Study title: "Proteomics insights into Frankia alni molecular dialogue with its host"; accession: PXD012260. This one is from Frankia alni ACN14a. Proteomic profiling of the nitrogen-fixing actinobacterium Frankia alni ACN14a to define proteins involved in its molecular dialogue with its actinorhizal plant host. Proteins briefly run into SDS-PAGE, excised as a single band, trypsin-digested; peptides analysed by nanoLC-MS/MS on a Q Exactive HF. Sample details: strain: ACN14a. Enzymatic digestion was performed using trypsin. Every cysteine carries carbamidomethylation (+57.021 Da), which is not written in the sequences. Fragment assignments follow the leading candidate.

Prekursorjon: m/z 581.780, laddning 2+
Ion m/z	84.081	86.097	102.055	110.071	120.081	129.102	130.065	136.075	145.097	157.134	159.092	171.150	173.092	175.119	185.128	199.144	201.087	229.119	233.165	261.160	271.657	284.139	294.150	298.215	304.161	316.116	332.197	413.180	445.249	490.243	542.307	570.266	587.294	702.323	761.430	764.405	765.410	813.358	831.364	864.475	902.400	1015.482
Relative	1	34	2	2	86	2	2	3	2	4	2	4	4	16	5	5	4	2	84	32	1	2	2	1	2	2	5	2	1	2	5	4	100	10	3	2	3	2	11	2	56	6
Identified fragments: 175.119: y1 | 304.161: y2 | 490.243: y3 | 587.294: y4 | 294.150: y4++ | 702.323: y5 | 831.364: y6 | 902.400: y7 | 1015.482: y8 | 261.160: b2 | 332.197: b3 | 570.266: y4-NH3 | 813.358: y6-H2O | 233.165: a2 | 157.134: int. LA-CO | 173.092: int. AE-CO | 185.128: int. LA | 201.087: int. AE | 284.139: int. PW | 316.116: int. AED | 413.180: int. PWE | 86.097: immonium L/I | 102.055: immonium E | 120.081: immonium F | 159.092: immonium W
Possible identities: {"FLAEDPWER": "99%"}
Elemental formula: C54H75N13O16; Theoretical neutral mass: 1161.5455 Da; Explained intensity: 92%; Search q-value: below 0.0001; Protein match: Pyruvate carboxylase (FRAAL0680, Q0RSV0); Protein positions: 623-631; Organism: Frankia alni; Stretches of unproven order: none